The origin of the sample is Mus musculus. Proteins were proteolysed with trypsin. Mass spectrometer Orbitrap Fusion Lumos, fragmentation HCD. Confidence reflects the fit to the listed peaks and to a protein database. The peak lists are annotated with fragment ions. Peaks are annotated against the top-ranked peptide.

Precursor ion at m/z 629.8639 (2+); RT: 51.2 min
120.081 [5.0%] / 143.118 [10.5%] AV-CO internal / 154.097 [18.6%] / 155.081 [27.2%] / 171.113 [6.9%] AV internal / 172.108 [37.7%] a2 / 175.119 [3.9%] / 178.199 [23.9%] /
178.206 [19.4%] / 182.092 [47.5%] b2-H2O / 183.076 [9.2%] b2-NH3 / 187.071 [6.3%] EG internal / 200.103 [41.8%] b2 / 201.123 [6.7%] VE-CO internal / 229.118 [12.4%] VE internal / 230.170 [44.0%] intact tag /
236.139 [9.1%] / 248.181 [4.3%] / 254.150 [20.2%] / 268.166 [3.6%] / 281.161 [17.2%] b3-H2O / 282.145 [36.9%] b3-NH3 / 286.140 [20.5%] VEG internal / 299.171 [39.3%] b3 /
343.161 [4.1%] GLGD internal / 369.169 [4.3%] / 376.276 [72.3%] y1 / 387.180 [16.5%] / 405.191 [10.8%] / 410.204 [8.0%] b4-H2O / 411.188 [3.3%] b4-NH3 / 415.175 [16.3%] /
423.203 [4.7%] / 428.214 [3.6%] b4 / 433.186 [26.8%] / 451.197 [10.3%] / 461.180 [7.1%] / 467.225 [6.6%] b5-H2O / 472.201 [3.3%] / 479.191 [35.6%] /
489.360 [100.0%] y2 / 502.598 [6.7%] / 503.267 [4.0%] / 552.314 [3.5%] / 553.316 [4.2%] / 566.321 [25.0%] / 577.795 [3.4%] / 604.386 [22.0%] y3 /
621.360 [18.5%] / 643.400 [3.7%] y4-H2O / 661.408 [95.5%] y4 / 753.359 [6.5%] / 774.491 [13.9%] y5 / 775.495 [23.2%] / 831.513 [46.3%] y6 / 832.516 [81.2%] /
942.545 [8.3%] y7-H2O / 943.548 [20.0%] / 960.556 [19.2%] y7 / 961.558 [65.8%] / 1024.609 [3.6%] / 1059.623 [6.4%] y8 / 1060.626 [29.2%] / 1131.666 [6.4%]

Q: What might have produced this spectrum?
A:
1. QAVEGLGDLK[TMT6plex] - 0.99

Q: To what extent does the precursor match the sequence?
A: From the calculated m/z, 629.8639, an error of +0.1 ppm follows.

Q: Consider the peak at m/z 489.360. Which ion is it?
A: mz=489.360; ion=y2; description=the last 2 residues (LK), charge 1+

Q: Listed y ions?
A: y1, y2, y3, y4, y5, y6, y7 and y8.

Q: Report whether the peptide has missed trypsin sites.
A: No.